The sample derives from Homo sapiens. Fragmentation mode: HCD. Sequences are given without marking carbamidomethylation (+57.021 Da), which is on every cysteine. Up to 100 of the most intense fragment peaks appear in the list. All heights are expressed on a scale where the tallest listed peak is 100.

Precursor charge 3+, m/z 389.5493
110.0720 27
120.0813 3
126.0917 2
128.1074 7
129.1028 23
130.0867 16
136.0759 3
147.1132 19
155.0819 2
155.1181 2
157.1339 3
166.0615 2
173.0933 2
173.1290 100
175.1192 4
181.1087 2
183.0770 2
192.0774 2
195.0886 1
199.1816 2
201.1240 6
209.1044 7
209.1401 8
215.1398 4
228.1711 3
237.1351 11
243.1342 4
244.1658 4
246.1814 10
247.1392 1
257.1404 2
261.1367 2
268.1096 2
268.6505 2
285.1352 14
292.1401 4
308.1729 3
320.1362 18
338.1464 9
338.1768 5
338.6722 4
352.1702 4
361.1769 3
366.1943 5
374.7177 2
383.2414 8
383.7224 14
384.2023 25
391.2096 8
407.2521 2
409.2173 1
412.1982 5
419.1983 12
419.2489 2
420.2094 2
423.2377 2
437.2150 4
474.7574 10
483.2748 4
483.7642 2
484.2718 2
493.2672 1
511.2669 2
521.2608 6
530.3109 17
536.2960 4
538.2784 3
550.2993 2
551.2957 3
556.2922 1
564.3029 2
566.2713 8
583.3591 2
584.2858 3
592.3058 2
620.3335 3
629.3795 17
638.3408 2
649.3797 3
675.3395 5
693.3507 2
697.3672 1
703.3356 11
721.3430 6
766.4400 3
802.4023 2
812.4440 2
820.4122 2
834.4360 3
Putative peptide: SLEAHVFHVK, 99%
Modified residues: none
Molecular formula: C54H83N15O14
Calculated monoisotopic mass: 1165.6244 Da
Cleavages seen: 7 of 9
Species: Homo sapiens
Measured neutral mass: 1165.626 Da
Ion assignments:
mz,ion
173.1290,a2
110.0720,H immonium
384.2023,internal HVF
129.1028,y1-H2O
147.1132,y1
320.1362,internal EAH-H2O
530.3109,y4
629.3795,y5
130.0867,y1-NH3
285.1352,internal FH
383.7224,y6++
237.1351,internal HV
246.1814,y2
474.7574,y8-H2O++
338.1464,internal EAH
383.2414,y3
209.1401,internal HV-CO
209.1044,internal AH
521.2608,internal HVFH
201.1240,b2
243.1342,internal LE
215.1398,internal LE-CO
437.2150,internal EAHV
483.2748,internal VFHV
120.0813,F immonium
766.4400,y6
308.1729,internal AHV
228.1711,y2-H2O
483.7642,y8++
181.1087,internal AH-CO
257.1404,internal FH-CO